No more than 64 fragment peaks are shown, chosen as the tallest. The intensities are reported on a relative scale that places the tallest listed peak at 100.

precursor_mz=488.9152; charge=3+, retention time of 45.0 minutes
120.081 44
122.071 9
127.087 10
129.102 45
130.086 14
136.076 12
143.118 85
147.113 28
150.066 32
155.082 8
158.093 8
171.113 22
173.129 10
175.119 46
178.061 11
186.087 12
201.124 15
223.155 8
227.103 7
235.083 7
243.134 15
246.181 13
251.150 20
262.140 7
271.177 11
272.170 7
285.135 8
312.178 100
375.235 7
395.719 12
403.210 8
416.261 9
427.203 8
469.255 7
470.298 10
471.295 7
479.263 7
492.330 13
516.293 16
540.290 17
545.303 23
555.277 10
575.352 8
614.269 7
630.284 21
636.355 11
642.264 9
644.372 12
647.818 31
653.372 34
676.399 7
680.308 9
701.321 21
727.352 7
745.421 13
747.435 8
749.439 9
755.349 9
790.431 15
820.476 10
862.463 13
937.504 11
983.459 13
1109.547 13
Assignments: 175.119 [y1 +R]; 312.178 [y2 +H]; 427.203 [y3 +D]; 540.290 [y4 +L]; 653.372 [y5 +L]; 790.431 [y6 +H]; 395.719 [y6^2]; 937.504 [y7 +F]; 469.255 [y7^2]; 1109.547 [y9 +GD]; 555.277 [y9^2]; 647.818 [y11^2 +GQ]; 171.113 [b2 +AV]; 158.093 [y1-NH3]; 143.118 [a2]; 186.087 [GQ internal]; 223.155 [HL-CO internal]; 251.150 [HL internal]; 285.135 [FH internal]; 479.263 [HLLD internal]; 120.081 [imm(F)]
Possible identities:
- AVGQGDFHLLDHR - 99%
Modified residues: none
Calculated monoisotopic mass: 1463.7270 Da
Precursor mass error: -2.2 ppm
Protein's organism: Homo sapiens
Observed mass: 1463.724 Da
Order taken from the database: A1-V2, G3-Q4, G5-D6

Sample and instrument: Sample origin: Homo sapiens. Sample details: clinical group: histologically normal; time: fetal; material: gut; extract: basic reversed-phase peptide fractionation; method: basic reversed-phase fractionation, LTQ Orbitrap Elite; fraction: 09. Note that fragmentation was by HCD.